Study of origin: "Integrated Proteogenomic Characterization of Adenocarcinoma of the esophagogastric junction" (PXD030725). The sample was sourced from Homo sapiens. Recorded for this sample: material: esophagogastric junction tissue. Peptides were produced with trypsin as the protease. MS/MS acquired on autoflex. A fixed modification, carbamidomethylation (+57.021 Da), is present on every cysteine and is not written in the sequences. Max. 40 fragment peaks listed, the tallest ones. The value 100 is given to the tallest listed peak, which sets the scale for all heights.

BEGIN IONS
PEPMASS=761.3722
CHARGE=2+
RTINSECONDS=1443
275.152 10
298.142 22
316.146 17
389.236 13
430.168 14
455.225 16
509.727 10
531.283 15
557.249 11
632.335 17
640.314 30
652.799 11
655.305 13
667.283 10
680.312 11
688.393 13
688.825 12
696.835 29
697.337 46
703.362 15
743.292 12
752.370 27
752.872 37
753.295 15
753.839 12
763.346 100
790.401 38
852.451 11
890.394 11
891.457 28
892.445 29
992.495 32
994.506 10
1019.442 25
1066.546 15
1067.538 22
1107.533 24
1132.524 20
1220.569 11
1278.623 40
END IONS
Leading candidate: LSDVDTTSATDIQR
How sure: very strong, 99%
Molecular formula: C61H104N18O27
Theoretical neutral mass: 1520.7318 Da
Error: -1.3 ppm
Cleavages seen: 8 of 13
Organism: Homo sapiens
Measured neutral mass: 1520.730 Da
Peptide ends: one end was not made by the enzyme
Order not fixed by the main ion series: L1-D3, D11-R14
Assigned peaks: b3-H2O 298.142 | b3 316.146 | y4 531.283 | y5 632.335 | y12-NH3++ 652.799 | y6 703.362 | p-H2O++ 752.370 | p-NH3++ 752.872 | y7 790.401 | b9 890.394 | y8 891.457 | y9 992.495 | y10 1107.533